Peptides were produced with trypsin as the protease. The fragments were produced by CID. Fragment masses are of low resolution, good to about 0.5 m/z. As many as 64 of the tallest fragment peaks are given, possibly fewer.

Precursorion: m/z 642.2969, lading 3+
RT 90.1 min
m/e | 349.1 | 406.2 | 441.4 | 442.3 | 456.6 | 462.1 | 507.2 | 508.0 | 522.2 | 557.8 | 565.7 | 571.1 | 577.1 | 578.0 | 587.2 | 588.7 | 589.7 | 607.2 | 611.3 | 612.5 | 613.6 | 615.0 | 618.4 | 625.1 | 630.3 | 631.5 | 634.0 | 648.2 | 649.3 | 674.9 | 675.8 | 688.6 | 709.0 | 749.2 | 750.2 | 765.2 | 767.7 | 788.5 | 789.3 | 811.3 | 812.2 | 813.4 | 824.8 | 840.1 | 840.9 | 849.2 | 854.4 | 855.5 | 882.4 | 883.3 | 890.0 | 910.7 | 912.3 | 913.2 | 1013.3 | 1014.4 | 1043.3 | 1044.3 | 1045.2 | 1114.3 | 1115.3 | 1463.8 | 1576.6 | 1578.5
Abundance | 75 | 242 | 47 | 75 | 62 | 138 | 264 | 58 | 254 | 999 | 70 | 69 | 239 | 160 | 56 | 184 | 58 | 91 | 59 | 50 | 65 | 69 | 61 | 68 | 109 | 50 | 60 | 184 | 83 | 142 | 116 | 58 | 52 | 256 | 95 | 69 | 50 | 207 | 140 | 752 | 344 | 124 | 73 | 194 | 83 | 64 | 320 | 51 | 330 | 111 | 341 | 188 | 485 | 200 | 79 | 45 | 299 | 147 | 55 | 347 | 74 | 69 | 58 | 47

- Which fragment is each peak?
  557.8 b9(2+), 811.3 y7, 912.3 b7, 1114.3 b9, 812.2 y7 M+1, 890.0 b15(2+), 882.4 y8, 854.4 b14(2+), 1043.3 b8, 507.2 y9(2+), 749.2 b6, 522.2 b8(2+), 406.2 y7(2+), 577.1 y5, 788.5 b13(2+), 913.2 b7 M+1, 648.2 y6, 588.7 y10(2+), 1044.3 b8 M+1, 674.9 b11(2+), 462.1 y4, 883.3 y8 M+1, 630.3 b10-H2O(2+) or y6-H2O, 750.2 b6 M+1, 649.3 y6 M+1, 1013.3 y9, 349.1 y3, 1115.3 b9 M+1, 456.6 b7(2+), 1576.6 b13, 1014.4 y9 M+1

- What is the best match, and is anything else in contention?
  LDEDYLYMAYADIMAK 99%

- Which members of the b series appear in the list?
  b6, b7, b8, b9, b11, b13, b14 and b15.

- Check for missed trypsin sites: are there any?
  There are none.

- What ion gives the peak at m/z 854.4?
  At m/z 854.4: b14(2+), corresponding to the first 14 residues (LDEDYLYMAYADIM), charge 2+.